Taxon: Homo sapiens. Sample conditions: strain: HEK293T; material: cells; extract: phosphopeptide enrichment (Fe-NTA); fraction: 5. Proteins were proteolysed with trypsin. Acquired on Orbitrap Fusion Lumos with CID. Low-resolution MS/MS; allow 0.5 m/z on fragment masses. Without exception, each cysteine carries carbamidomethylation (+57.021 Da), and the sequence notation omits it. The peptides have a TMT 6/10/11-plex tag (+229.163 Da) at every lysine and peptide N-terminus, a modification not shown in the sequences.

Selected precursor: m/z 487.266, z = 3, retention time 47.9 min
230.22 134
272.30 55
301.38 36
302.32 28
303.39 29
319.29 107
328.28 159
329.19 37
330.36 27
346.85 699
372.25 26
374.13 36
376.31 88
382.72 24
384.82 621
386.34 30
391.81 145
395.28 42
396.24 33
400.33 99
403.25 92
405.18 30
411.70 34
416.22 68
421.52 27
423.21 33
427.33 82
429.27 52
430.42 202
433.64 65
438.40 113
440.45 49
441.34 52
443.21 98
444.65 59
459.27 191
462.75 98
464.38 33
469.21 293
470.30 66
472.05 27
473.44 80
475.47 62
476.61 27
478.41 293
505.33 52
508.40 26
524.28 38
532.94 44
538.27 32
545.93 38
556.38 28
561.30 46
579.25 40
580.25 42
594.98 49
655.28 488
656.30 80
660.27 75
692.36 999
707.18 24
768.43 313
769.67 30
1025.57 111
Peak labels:
- 524.28: y4
- 692.36: y6 +PA
- 346.85: y6++
- 403.25: y7++ +L
- 580.25: y11++
- 469.21: b3 +APA
- 556.38: b4 +S
- 655.28: b5 +V
- 328.28: b5++
- 768.43: b6 +L
- 384.82: b6++
- 538.27: b4-H2O
- 545.93: b10-H3PO4++
- 441.34: a3
- 470.30: b3 M+1
- 656.30: b5 M+1
Top candidate: APASVLPAAT(ph)PR - almost certain
Modifications: phosphorylation on T10 | Elemental formula: C59[13C]4H108N16[15N]O20P | Theoretical neutral mass: 1458.7799 Da | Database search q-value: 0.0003